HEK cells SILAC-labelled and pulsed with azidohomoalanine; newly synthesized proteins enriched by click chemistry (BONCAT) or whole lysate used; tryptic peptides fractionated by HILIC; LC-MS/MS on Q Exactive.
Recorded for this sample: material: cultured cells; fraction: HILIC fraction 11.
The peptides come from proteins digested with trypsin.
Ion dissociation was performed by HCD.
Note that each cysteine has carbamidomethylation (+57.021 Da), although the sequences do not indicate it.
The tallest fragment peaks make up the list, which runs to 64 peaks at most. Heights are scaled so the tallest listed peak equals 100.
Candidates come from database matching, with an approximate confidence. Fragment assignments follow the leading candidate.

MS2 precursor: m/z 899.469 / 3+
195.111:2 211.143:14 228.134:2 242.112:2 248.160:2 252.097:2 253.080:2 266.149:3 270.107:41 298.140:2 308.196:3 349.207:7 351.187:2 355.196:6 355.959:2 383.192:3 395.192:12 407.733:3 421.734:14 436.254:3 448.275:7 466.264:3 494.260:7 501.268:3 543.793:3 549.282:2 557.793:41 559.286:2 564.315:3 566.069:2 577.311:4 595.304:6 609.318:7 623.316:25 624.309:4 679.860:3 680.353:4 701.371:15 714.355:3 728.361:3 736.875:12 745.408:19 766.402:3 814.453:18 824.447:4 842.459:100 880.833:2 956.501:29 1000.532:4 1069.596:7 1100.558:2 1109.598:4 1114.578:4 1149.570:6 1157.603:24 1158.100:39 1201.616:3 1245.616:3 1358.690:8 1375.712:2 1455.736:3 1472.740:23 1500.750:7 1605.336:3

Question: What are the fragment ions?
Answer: 248.160 is y2 +TK | 349.207 is y3 +T | 448.275 is y4 +V | 745.408 is y7 +PAE | 842.459 is y8 +P | 421.734 is y8(2+) | 956.501 is y9 +N | 1500.750 is y13 | 1157.603 is y20(2+) | 270.107 is b2 +(carb)-EP | 383.192 is b3 +L | 824.447 is y8-H2O | 1100.558 is y19-NH3(2+) | 252.097 is b2-H2O | 559.286 is b5-H2O | 242.112 is a2 | 355.196 is a3 | 195.111 is internal-PP | 211.143 is internal-PL | 228.134 is internal-LN | 266.149 is internal-PPA | 298.140 is internal-PAE | 308.196 is internal-PLP | 395.192 is internal-PPAE | 436.254 is internal-PPIQ | 494.260 is internal-PPAEV | 564.315 is internal-PPIQQ | 595.304 is internal-PPAEVT | 701.371 is internal-PPIQQH | 1158.100 is y20(2+) 13C

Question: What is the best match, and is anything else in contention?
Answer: (carb)-EPLPPIQQHIWNMLNPPAEVTTK
Match confidence: firm, 99%

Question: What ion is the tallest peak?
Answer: At m/z 842.459 the ion is y8, which denotes the last 8 residues (PPAEVTTK), charge 1+.

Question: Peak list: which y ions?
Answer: y2, y3, y4, y7, y8, y9, y13 and y20.